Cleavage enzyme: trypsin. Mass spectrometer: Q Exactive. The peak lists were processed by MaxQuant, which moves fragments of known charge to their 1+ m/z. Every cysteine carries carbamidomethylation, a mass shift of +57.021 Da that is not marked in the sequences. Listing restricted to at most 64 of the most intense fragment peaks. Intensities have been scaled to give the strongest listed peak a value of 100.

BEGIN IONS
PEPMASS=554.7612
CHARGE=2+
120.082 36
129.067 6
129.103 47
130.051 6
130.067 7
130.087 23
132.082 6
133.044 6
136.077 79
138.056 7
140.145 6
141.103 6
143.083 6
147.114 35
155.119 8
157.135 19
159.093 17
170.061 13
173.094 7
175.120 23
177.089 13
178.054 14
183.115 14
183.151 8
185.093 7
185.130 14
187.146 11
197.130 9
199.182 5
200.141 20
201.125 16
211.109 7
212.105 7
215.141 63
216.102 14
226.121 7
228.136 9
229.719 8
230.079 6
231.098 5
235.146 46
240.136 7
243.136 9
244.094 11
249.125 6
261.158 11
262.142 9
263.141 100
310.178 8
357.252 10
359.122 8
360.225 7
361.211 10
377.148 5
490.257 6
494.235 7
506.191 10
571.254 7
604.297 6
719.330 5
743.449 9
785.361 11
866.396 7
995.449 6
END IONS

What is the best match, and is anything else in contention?
- IEFDNEVDK: 99%

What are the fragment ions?
120.082 = immonium F; 129.103 = y1-H2O+; 130.087 = y1-NH3+; 147.114 = y1+; 215.141 = a2+; 243.136 = b2+; 262.142 = y2+; 359.122 = DNE internal; 361.211 = y3+; 377.148 = FDN internal; 490.257 = y4+; 506.191 = EFDN internal; 604.297 = y5+; 719.330 = y6+; 866.396 = y7+; 995.449 = y8+

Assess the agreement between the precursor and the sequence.
The calculated m/z comes out at 554.7615, for an error of -0.5 ppm.

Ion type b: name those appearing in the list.
b2.

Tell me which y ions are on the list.
y1, y2, y3, y4, y5, y6, y7 and y8.

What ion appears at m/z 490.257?
m/z 490.257 is assigned as y4+, that is, the last 4 residues (EVDK), charge 1+.